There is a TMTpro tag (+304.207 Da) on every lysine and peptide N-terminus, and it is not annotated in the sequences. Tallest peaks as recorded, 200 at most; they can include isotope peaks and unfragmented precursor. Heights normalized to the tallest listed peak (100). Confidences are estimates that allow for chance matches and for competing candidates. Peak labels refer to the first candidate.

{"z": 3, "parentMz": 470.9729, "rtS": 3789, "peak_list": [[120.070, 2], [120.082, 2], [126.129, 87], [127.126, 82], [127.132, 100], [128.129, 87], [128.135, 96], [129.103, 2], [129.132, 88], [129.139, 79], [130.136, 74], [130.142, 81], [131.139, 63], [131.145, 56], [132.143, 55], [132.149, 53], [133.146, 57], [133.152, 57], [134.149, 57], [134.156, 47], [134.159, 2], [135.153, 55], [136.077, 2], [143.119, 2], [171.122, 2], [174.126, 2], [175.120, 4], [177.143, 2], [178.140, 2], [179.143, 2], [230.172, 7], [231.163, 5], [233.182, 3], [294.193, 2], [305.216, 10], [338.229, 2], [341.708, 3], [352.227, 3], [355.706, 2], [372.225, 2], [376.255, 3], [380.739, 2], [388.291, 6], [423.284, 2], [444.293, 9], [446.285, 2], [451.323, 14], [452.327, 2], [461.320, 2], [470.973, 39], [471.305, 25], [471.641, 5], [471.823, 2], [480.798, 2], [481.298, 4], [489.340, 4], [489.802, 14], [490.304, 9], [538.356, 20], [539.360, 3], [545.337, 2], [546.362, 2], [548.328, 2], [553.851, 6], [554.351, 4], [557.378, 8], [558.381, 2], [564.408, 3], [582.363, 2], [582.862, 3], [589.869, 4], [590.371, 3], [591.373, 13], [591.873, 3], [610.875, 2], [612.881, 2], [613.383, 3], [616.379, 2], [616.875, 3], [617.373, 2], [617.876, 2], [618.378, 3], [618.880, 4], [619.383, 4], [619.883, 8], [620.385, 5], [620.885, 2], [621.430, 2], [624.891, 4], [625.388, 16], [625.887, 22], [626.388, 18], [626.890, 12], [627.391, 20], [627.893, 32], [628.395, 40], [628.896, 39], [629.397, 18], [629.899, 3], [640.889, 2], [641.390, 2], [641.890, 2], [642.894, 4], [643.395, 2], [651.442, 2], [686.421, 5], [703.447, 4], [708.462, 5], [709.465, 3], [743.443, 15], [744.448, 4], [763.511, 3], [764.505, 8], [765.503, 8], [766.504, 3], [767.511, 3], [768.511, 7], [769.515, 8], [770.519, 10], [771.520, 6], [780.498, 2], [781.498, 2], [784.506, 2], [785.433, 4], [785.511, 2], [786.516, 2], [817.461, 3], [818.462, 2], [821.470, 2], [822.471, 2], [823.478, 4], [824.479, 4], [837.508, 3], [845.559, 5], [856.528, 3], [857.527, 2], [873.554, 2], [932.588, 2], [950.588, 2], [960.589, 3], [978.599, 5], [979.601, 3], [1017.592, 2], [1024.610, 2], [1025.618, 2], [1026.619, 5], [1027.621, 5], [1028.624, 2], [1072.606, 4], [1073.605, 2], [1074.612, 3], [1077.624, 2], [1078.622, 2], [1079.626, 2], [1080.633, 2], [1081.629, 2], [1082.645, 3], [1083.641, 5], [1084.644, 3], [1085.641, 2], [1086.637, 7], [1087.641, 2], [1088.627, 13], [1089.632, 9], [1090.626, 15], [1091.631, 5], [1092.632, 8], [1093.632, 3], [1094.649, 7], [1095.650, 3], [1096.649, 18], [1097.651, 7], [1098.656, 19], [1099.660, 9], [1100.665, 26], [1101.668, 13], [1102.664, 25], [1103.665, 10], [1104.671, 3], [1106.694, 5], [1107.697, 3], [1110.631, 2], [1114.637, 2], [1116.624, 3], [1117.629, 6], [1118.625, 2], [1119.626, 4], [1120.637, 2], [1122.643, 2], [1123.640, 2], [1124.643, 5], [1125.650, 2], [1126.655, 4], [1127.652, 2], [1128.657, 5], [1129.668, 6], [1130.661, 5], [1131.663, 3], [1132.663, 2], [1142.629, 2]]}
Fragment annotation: y1 (451.323); y2 (538.356); y3 (651.442); y4 (708.462); y5 (837.508); y6 (950.588); b1 (461.320); b1 2+ (231.163); b3 (703.447); b3 2+ (352.227); b4 2+ (380.739); b5 (873.554); b6 (960.589); b6 2+ (480.798); y6-H2O (932.588); b2-NH3 (557.378); b3-NH3 (686.421); b4-NH3 (743.443); b4-NH3 2+ (372.225); b5-NH3 (856.528); a5 (845.559); precursor 3+ (470.973); intact tag (305.216); reporter (126.129); reporter (127.126); reporter (127.132); reporter (128.129); reporter (128.135); reporter (129.132); reporter (129.139); reporter (130.136); reporter (130.142); reporter (131.139); reporter (131.145); reporter (132.143); reporter (132.149); reporter (133.146); reporter (133.152); reporter (134.149); reporter (134.156); reporter (134.159); reporter (135.153); y1 isotope (452.327); precursor 3+ isotope (471.305); precursor 3+ 2nd isotope (471.641); y2 isotope (539.360); b2-NH3 isotope (558.381); y4 isotope (709.465); b4-NH3 isotope (744.448); b5-NH3 isotope (857.527)
Shortlist: {"RLEGLSK": 0.99}
Calculated mass: 1409.8851 Da | Mass error: +8.3 ppm | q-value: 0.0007 | Protein: Ceramide synthase 6 (Cers6, Q8C172) | Residues: 98-104 | Neutral mass: 1409.897 Da | Residues the ladder does not order: none

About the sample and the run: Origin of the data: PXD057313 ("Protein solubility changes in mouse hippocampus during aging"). The sample originates from Mus musculus. Sample conditions: run type: fraction series; material: hippocampus; fraction: 8. Protease: trypsin. The instrument in this experiment was Orbitrap Exploris 480; ions were fragmented by HCD.